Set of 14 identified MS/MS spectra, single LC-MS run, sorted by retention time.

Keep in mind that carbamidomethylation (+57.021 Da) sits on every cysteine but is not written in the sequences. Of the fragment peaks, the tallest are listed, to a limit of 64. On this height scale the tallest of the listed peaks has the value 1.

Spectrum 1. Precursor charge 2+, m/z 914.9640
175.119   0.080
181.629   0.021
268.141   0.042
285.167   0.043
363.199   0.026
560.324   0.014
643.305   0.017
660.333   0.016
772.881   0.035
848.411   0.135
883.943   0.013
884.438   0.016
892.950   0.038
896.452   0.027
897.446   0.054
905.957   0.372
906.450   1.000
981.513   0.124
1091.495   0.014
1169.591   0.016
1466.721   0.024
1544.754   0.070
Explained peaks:
- y1, 175.119
- b2-NH3, 268.141
- b2, 285.167
- y3, 363.199
- y6-NH3, 643.305
- y6, 660.333
- y15²⁺, 772.881
- y8, 848.411
- precursor-H2O²⁺, 905.957
- precursor-NH3²⁺, 906.450
- b9, 981.513
- y10, 1091.495
- b11, 1169.591
- b14, 1466.721
- y15, 1544.754
Interpretation: QRPGSLVQDSTPAETSR - probable, 90%
Formula: C74H125N25O29
Precursor mass error: +3.2 ppm
Share of listed intensity explained: 92%
Bond coverage: 6 of 16
Source protein: Heme oxygenase (Hmox1, G3IAI6)

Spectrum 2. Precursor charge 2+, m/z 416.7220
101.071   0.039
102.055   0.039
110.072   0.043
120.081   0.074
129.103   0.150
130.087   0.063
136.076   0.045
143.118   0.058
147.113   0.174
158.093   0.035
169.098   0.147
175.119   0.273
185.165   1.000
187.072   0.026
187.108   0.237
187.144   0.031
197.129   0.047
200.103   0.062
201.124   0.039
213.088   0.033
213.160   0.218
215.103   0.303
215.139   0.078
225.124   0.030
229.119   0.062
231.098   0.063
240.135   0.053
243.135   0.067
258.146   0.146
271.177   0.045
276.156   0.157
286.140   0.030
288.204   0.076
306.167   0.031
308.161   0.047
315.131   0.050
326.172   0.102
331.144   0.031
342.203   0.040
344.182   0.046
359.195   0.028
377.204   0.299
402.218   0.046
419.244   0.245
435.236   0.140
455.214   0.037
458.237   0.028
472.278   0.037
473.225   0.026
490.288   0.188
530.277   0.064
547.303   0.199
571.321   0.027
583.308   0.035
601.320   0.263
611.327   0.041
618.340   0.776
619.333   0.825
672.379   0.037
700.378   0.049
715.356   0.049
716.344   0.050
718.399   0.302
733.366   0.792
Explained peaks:
- Imm-Q, 101.071
- y1-NH3, 158.093
- y1, 175.119
- internal DA, 187.072
- a2, 187.108
- internal AQ, 200.103
- b2, 215.103
- a3, 258.146
- y2-NH3, 271.177
- b3, 286.140
- y2, 288.204
- internal DAQ, 315.131
- internal AQM, 331.144
- y3-NH3, 402.218
- y3, 419.244
- y4-NH3, 530.277
- y4, 547.303
- y5-NH3, 601.320
- y5, 618.340
- y6-H2O, 715.356
- y6-NH3, 716.344
- y6, 733.366
Interpretation: VDAQMLR - confident, 99%
Formula: C34H61N11O11S
Precursor mass error: +2.6 ppm
Share of listed intensity explained: 43%
Bond coverage: 6 of 6

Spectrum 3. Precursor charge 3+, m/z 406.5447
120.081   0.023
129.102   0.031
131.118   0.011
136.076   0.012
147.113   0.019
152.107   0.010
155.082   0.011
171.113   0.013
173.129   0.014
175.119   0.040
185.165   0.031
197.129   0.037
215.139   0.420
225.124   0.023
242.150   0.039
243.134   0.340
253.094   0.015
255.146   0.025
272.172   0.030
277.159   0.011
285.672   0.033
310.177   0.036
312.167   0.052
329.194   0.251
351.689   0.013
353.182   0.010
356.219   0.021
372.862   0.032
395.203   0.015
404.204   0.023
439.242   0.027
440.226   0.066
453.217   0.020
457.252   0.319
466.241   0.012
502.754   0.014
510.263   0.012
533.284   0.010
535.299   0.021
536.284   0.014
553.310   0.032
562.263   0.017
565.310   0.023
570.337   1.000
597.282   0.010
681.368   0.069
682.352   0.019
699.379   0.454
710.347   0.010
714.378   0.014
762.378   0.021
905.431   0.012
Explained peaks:
- y1-H2O, 129.102
- Imm-Y, 136.076
- y1, 147.113
- a2, 171.113
- y2, 310.177
- y10³⁺, 372.862
- y9²⁺, 510.263
- y4, 562.263
- y6, 762.378
Interpretation: TPGSLSLHDYK - probable, 90%
Formula: C54H84N14O18
Precursor mass error: +2.8 ppm
Share of listed intensity explained: 5%
Bond coverage: 6 of 10
Source protein: Transcription factor JunB (Junb, A0A061I8X3)

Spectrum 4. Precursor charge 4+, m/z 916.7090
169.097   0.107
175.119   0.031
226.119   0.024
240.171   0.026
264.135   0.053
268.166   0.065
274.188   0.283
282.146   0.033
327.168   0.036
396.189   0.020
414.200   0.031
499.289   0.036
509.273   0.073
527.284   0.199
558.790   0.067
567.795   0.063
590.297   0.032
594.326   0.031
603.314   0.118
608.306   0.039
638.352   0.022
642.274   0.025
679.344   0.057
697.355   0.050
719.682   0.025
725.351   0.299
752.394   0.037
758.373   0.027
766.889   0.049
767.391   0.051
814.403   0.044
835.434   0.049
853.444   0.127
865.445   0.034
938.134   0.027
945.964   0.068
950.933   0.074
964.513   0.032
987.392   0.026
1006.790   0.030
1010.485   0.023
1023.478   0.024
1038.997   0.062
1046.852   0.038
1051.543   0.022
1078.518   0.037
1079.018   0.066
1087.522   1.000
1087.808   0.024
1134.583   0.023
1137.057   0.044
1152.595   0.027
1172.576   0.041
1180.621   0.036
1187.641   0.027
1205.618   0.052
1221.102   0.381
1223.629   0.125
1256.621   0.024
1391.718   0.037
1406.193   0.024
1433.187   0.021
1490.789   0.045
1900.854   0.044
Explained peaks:
- internal AP, 169.097
- y1, 175.119
- internal PQ, 226.119
- internal PAV, 268.166
- y2, 274.188
- internal PQT, 327.168
- b4-H2O, 396.189
- b4, 414.200
- a5, 499.289
- b5-H2O, 509.273
- b5, 527.284
- y11²⁺, 594.326
- y21³⁺, 725.351
- b7, 752.394
- y22³⁺, 758.373
- y14²⁺, 766.889
- y14²⁺ isotope, 767.391
- y24³⁺, 814.403
- b8-H2O, 835.434
- b8, 853.444
- y18²⁺, 945.964
- y19²⁺, 1010.485
- y20²⁺, 1038.997
- b10, 1051.543
- y21-H2O²⁺, 1078.518
- y21-NH3²⁺, 1079.018
- y21²⁺, 1087.522
- b11-H2O, 1134.583
- y22²⁺, 1137.057
- b11, 1152.595
- y23²⁺, 1172.576
- b12-H2O, 1205.618
- y24²⁺, 1221.102
- b12, 1223.629
- y25²⁺, 1256.621
- b14, 1391.718
- y28²⁺, 1406.193
- b15, 1490.789
Interpretation: TPNTLPQTPTTAPAVPGEGSVDTEDRKPTASGTDVR - probable, 90%
Formula: C153H251N45O59
Precursor mass error: +1.2 ppm
Share of listed intensity explained: 78%
Bond coverage: 17 of 35

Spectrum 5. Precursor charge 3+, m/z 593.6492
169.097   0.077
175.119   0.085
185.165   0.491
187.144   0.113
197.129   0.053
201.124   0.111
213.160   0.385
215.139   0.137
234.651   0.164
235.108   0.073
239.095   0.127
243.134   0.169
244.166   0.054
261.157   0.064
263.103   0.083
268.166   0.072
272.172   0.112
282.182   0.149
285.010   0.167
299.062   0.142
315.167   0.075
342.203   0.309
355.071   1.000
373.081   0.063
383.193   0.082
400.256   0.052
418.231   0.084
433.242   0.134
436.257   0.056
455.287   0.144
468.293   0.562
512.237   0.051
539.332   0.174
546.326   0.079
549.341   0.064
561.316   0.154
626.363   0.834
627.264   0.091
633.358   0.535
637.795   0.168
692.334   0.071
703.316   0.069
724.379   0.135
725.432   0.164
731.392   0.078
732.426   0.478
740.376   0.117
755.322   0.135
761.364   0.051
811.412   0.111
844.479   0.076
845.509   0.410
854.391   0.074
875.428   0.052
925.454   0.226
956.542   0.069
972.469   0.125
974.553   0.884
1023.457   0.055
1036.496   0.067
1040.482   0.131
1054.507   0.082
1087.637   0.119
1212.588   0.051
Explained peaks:
- y1, 175.119
- b2, 201.124
- y4²⁺, 234.651
- internal VPA, 268.166
- y2, 272.172
- b3-H2O, 282.182
- internal QVS, 315.167
- internal PAVD, 383.193
- y4, 468.293
- internal PAVDE, 512.237
- y5, 539.332
- b6-H2O, 549.341
- y6, 626.363
- internal PAVDED, 627.264
- y7, 725.432
- y14²⁺, 740.376
- b10-H2O, 1036.496
- b10, 1054.507
- y11, 1212.588
Interpretation: LSVPAVDEDQVSAPVPR - confident, 99%
Formula: C77H127N21O27
Precursor mass error: +2.7 ppm
Share of listed intensity explained: 27%
Bond coverage: 9 of 16
Source protein: ATP-binding cassette sub-family F member 1 (Abcf1, A0A9J7J6T0)
Likely also present: VLELVSITANK (2+, m/z 593.86): b2 213.160, y2 261.157, b3 342.203, y4 433.242, b4 455.287, y5 546.326, y6 633.358, y7 732.426, y8 845.509, y9 974.553, y10 1087.637

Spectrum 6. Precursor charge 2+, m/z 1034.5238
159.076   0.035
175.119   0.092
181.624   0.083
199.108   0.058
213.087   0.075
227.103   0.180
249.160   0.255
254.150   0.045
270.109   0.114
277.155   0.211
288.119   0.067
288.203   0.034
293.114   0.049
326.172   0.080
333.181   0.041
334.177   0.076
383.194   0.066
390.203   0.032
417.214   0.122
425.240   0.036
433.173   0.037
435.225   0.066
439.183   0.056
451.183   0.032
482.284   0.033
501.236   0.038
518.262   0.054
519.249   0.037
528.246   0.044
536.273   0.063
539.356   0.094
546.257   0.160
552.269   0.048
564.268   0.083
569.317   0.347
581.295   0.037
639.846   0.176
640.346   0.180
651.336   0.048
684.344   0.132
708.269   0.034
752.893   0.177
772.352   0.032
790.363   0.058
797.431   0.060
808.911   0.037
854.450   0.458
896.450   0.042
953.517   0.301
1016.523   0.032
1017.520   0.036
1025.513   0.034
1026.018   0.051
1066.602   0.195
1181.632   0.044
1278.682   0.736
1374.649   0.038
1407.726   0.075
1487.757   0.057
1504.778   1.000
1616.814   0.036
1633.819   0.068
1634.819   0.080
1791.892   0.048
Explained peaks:
- internal GT, 159.076
- y1, 175.119
- internal EP-CO, 199.108
- internal PD, 213.087
- internal EP, 227.103
- a2, 249.160
- internal GTE-H2O, 270.109
- b2, 277.155
- internal GTE, 288.119
- y2, 288.203
- internal PDI, 326.172
- b3, 334.177
- b4-H2O, 417.214
- internal PDIV, 425.240
- b4, 435.225
- internal PEPD, 439.183
- y4, 482.284
- a5, 536.273
- b5-H2O, 546.257
- internal PEPDI, 552.269
- b5, 564.268
- y5, 569.317
- y12²⁺, 639.846
- y12²⁺ isotope, 640.346
- internal PEPDIV, 651.336
- y6, 684.344
- y14²⁺, 752.893
- b7-H2O, 772.352
- b7, 790.363
- y7, 797.431
- y8, 854.450
- y17²⁺, 896.450
- y9, 953.517
- precursor-H2O²⁺, 1025.513
- precursor-NH3²⁺, 1026.018
- y10, 1066.602
- y11, 1181.632
- y12, 1278.682
- y13, 1407.726
- y14-NH3, 1487.757
- y14, 1504.778
- y15, 1633.819
- y15 isotope, 1634.819
- y17, 1791.892
Interpretation: YLGTEPEPDIVGLDSGHIR - confident, 99%
Formula: C91H142N24O31
Precursor mass error: +2.8 ppm
Share of listed intensity explained: 88%
Bond coverage: 16 of 18

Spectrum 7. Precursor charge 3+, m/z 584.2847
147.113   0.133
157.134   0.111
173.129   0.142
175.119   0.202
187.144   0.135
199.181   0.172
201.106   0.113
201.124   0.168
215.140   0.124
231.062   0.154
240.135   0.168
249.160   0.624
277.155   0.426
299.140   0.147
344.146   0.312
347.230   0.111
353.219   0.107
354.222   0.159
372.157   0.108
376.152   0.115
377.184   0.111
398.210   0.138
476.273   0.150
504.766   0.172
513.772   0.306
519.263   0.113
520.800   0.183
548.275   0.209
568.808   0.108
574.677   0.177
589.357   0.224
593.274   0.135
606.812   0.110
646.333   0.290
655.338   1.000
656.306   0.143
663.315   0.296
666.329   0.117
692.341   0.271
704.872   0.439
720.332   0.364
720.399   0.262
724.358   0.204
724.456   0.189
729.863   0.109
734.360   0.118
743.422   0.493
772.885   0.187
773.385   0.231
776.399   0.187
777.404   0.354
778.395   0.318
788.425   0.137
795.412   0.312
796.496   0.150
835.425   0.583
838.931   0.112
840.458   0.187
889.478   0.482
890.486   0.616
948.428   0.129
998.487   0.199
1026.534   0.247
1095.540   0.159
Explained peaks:
- y1, 147.113
- y3, 347.230
- b6²⁺, 377.184
- y4, 476.273
- y9²⁺, 548.275
- y5, 589.357
- b5, 656.306
- y6, 720.399
- y7, 835.425
- y8, 998.487
- y9, 1095.540
Interpretation: YKNYSPYDMLESIK - confident, 99%
Formula: C80H119N17O25S
Precursor mass error: +2.2 ppm
Share of listed intensity explained: 15%
Bond coverage: 8 of 13
Source protein: Annexin (Anxa2, A0A8C2QG32)

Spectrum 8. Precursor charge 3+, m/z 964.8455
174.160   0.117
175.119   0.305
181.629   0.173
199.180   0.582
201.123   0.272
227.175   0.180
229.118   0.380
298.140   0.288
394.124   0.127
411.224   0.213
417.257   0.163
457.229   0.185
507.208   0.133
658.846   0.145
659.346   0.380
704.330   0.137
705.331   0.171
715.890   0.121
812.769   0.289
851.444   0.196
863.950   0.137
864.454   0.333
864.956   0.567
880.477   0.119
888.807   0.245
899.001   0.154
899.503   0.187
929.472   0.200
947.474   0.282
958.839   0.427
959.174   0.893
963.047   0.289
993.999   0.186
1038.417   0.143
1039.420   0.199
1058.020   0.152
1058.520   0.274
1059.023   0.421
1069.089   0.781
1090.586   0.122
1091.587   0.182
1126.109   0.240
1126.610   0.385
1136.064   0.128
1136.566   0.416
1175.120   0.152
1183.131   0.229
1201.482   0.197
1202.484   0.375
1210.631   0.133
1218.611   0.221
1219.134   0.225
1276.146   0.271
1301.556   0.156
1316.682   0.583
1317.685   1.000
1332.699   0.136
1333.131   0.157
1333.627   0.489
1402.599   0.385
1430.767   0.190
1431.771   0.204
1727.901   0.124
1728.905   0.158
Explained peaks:
- y1, 175.119
- a2, 201.123
- b2, 229.118
- b4, 457.229
- y8, 880.477
- y24³⁺, 888.807
- y16²⁺, 899.001
- y16²⁺ isotope, 899.503
- precursor-H2O³⁺, 958.839
- precursor-NH3³⁺, 959.174
- y17²⁺, 963.047
- y19²⁺, 1069.089
- y20²⁺, 1126.109
- y20²⁺ isotope, 1126.610
- y21²⁺, 1183.131
- y24²⁺, 1332.699
Interpretation: EVLDANNPDKNFLTTAIRPHGIFGPR - probable, 90%
Formula: C129H202N38O38
Precursor mass error: +3.6 ppm
Share of listed intensity explained: 30%
Bond coverage: 9 of 25

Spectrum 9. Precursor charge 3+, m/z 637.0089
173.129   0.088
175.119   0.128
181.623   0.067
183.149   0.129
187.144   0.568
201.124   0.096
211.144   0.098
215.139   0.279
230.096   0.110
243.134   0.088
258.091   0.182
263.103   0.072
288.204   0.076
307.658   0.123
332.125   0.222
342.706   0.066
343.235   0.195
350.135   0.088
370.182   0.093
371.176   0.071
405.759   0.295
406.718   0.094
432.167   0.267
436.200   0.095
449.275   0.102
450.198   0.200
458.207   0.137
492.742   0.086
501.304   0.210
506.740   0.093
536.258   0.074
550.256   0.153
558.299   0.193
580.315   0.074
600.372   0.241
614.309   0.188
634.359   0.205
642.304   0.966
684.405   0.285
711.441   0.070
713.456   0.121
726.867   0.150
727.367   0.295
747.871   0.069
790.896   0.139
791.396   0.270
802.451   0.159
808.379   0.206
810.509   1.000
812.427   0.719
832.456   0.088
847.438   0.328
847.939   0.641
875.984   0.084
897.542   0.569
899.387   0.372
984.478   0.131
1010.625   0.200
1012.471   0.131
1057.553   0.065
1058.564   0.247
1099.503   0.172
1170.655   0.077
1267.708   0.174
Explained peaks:
- internal IS-CO, 173.129
- internal PL-CO, 183.149
- internal IS, 201.124
- internal PL, 211.144
- internal CP-CO, 230.096
- internal CP, 258.091
- y3, 343.235
- b6²⁺, 370.182
- internal CPL, 371.176
- y8²⁺, 405.759
- b3, 432.167
- y9²⁺, 449.275
- b7²⁺, 450.198
- internal PCIS, 458.207
- y5, 501.304
- b8²⁺, 506.740
- b9²⁺, 550.256
- y6, 600.372
- a5, 614.309
- y12²⁺, 634.359
- b5, 642.304
- y7, 713.456
- y8, 810.509
- y9, 897.542
- b7, 899.387
- a8, 984.478
- y10, 1010.625
- b8, 1012.471
- b9, 1099.503
- y11, 1170.655
- y12, 1267.708
Interpretation: DRCPLPCISPLVGTPVK - confident, 99%
Formula: C83H141N23O24S2
Precursor mass error: +4.6 ppm
Share of listed intensity explained: 53%
Bond coverage: 10 of 16
Source protein: Rac GTPase-activating protein 1 (Racgap1, G3HX62)

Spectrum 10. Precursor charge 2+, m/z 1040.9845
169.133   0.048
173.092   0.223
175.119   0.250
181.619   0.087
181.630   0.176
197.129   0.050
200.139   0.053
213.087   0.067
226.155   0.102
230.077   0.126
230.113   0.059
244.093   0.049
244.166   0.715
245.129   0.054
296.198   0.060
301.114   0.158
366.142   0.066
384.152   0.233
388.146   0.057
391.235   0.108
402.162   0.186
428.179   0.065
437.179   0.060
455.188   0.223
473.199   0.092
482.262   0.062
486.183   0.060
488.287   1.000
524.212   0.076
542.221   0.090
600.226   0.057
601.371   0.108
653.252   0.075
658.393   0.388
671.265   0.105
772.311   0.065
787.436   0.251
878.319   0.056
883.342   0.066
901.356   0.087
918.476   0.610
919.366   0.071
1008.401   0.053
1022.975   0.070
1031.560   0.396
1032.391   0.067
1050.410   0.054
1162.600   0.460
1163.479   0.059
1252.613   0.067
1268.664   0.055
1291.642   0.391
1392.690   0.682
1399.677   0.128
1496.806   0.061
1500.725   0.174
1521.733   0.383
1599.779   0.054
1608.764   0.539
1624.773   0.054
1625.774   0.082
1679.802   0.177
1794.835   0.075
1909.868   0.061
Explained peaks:
- b2, 173.092
- y2-H2O, 226.155
- internal GGD, 230.077
- b3, 230.113
- internal GDA, 244.093
- y2, 244.166
- internal PF, 245.129
- internal AGGD, 301.114
- b5-H2O, 384.152
- y3, 391.235
- b5, 402.162
- b6-H2O, 455.188
- b6, 473.199
- y4, 488.287
- b7-H2O, 542.221
- y5, 601.371
- y6, 658.393
- b8-H2O, 671.265
- b9-H2O, 772.311
- y7, 787.436
- b10-H2O, 901.356
- y8, 918.476
- b10, 919.366
- y9, 1031.560
- b11-H2O, 1032.391
- b11, 1050.410
- y10, 1162.600
- b12, 1163.479
- y11, 1291.642
- y12, 1392.690
- y13, 1521.733
- y14, 1608.764
- y15, 1679.802
- y16, 1794.835
Interpretation: TAGGDASETEMIMEGLPFPK - confident, 99%
Formula: C89H141N21O32S2
Precursor mass error: +2.5 ppm
Share of listed intensity explained: 78%
Bond coverage: 17 of 19
Source protein: Transforming, acidic coiled-coil containing protein 1 (Tacc1, A0A8C2LAP1)
Likely also present: VADPVVTFCETVVETSSLK (2+, m/z 1041.03): b5 482.262, y11 1252.613, y12 1399.677, y13 1500.725

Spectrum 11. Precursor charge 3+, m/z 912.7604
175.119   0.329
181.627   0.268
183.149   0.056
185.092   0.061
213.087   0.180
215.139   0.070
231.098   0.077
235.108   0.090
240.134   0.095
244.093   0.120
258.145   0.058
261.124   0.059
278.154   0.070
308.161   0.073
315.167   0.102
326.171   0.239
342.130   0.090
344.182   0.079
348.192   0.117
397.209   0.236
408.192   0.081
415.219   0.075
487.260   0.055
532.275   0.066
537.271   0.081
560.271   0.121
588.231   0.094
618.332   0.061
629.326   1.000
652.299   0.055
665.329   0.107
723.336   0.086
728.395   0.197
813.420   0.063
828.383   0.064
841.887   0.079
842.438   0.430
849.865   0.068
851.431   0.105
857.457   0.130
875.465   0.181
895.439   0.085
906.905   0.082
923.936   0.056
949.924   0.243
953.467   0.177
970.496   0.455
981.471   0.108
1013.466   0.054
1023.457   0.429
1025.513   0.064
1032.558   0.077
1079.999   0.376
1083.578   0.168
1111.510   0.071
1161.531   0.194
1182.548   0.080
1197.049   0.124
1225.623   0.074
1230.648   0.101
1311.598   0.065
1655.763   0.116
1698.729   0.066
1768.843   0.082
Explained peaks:
- b2-H2O, 213.087
- b2, 231.098
- y2-NH3, 261.124
- y2, 278.154
- internal KAD, 315.167
- b3-H2O, 326.171
- b3, 344.182
- internal LAY, 348.192
- b4-H2O, 397.209
- b4, 415.219
- y5, 537.271
- b5-H2O, 560.271
- y6, 652.299
- y7, 723.336
- y15²⁺, 849.865
- y8, 851.431
- y17²⁺, 949.924
- y18²⁺, 1023.457
- y19²⁺, 1079.999
- y10, 1111.510
- y20²⁺, 1161.531
- y11, 1182.548
- y21²⁺, 1197.049
- y12, 1311.598
- y15, 1698.729
Interpretation: ETLAYLFSLEEEEAMEKADSTAMK - confident, 99%
Formula: C118H186N26O44S2
Precursor mass error: +1.3 ppm
Share of listed intensity explained: 38%
Bond coverage: 15 of 23

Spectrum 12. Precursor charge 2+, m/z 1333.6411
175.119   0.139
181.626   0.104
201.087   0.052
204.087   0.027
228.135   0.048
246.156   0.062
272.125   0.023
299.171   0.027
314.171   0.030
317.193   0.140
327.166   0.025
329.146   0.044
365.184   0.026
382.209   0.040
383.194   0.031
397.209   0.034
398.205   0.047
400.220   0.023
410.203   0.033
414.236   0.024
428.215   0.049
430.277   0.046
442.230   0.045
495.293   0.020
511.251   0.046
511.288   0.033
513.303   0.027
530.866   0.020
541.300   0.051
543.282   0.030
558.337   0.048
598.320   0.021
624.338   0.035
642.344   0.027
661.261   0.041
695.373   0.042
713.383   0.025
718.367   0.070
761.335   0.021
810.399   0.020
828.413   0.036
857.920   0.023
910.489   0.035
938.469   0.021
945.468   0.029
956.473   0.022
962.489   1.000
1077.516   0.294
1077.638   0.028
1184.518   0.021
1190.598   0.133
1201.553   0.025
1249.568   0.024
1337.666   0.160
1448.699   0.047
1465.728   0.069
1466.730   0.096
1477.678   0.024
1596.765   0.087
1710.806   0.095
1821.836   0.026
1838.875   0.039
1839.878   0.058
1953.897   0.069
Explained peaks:
- y1, 175.119
- internal AE, 201.087
- b3, 228.135
- y2, 246.156
- internal AAE, 272.125
- b4, 299.171
- internal AEL, 314.171
- y3, 317.193
- internal GAAE, 329.146
- a5, 400.220
- b5-H2O, 410.203
- b5, 428.215
- y4, 430.277
- a6, 513.303
- b6, 541.300
- y5, 558.337
- b7-H2O, 624.338
- b7, 642.344
- b8-H2O, 695.373
- b8, 713.383
- y6, 718.367
- b9-H2O, 810.399
- b9, 828.413
- y8-NH3, 945.468
- b10, 956.473
- y8, 962.489
- y9, 1077.516
- b12-NH3, 1184.518
- y10, 1190.598
- b12, 1201.553
- y11, 1337.666
- y12-NH3, 1448.699
- y12, 1465.728
- y12 isotope, 1466.730
- y13, 1596.765
- y14, 1710.806
- y15-NH3, 1821.836
- y15, 1838.875
- y15 isotope, 1839.878
- y16, 1953.897
Interpretation: VGAAELTADQNMQFIDPFCQIAAR - confident, 99%
Formula: C115H180N32O37S2
Precursor mass error: +1.8 ppm
Share of listed intensity explained: 81%
Bond coverage: 20 of 23

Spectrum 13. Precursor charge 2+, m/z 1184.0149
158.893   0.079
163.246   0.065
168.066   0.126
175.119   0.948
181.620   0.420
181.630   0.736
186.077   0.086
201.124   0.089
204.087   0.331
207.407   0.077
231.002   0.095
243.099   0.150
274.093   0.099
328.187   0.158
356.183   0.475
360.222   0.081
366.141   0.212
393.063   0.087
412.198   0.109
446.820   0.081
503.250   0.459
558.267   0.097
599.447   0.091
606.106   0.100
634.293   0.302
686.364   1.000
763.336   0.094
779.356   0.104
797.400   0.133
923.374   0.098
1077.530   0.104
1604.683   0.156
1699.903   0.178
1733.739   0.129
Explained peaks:
- b2, 243.099
- a3, 328.187
- b3, 356.183
- internal PWQ, 412.198
- b4, 503.250
- b5, 634.293
- y5, 686.364
- b6, 763.336
- y6-H2O, 797.400
- b7, 923.374
- y12, 1604.683
- y13, 1733.739
Interpretation: [Acetyl]-AELFMECEEEELEPWQQK - probable, 90%
Formula: C103H151N23O37S2
Precursor mass error: +2.9 ppm
Share of listed intensity explained: 43%
Bond coverage: 7 of 17

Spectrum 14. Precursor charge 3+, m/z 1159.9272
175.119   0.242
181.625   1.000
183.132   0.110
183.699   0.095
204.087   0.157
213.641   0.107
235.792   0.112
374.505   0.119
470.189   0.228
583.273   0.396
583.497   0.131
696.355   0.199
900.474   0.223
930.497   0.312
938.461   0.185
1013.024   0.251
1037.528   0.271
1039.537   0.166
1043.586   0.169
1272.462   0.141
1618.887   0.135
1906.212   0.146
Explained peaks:
- y1, 175.119
- b4, 470.189
- b5, 583.273
- b6, 696.355
- y16²⁺, 900.474
- y8, 930.497
- b8, 938.461
- y18²⁺, 1013.024
- b9, 1037.528
- y9, 1043.586
Interpretation: [Gln->pyro-Glu]-QTEQLLNQVLSSEPQPVCAESLLSQAVEQLR - probable, 90%
Formula: C148H245N41O53S
Precursor mass error: +4.0 ppm
Share of listed intensity explained: 51%
Bond coverage: 10 of 30

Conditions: The sample analysed here came from Cricetulus griseus. A non-antibody-producing CHO-K1GS cell line was grown in shake flasks to compare the proteome of exponential and stationary growth phases. Cells were harvested at 96 h (exponential, n = 4 flasks) and at 168 h (stationary, n = 4 flasks) after seeding. Conditions of this sample: strain: CHO-K1GS (non-antibody producing); material: cell pellet; medium: CD FortiCHO with 4 mM L-glutamine; treatment: cycloheximide before harvest; dose: 100 µg/ml for 5 min; time: 96 h (exponential phase). Enzymatic digestion was performed using trypsin. The spectra come from Orbitrap Eclipse, and fragmentation was by HCD.